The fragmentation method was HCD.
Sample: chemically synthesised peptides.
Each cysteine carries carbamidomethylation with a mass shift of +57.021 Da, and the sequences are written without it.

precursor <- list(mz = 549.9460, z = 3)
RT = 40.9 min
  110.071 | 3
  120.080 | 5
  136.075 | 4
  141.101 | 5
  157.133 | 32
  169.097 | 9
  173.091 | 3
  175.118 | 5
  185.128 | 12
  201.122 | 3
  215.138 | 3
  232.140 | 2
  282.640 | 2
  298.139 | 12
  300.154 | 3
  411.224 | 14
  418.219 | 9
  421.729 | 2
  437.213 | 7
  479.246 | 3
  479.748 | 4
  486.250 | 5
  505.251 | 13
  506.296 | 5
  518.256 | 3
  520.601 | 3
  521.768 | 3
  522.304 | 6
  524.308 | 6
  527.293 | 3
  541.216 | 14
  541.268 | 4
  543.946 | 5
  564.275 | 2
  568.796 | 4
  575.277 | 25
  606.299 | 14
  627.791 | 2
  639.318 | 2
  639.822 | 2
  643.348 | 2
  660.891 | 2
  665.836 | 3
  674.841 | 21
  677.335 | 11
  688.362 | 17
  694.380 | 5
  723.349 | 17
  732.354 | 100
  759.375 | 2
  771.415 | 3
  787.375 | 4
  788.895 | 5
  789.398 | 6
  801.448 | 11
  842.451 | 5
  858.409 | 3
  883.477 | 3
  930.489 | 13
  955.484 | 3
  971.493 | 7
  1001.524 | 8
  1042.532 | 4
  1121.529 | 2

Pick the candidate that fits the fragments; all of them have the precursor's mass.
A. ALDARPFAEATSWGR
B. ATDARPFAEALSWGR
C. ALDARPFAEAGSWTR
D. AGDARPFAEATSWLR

A, namely ALDARPFAEATSWGR. Matched b and y fragment ions: 21 for A, 7 for B, 18 for C and 2 for D.

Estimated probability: 0.99
Assignments: 732.354 = y13++, 157.133 = a2, 674.841 = y12++, 723.349 = y13-H2O++, 606.299 = y5, 505.251 = y4, 185.128 = b2, 677.335 = y6, 418.219 = y3, 971.493 = b9, 789.398 = y14++ isotope, 842.451 = b8, 543.946 = parent-H2O+++, 120.080 = imm(F), 486.250 = b9++, 788.895 = y14++, 175.118 = y1, 1042.532 = b10, 300.154 = b3, 521.768 = b10++, 173.091 = int AT, 771.415 = b7, 527.293 = b5, 665.836 = y12-H2O++, 639.822 = y11++ isotope, 639.318 = y11++, 1121.529 = y10, 232.140 = y2, 421.729 = b8++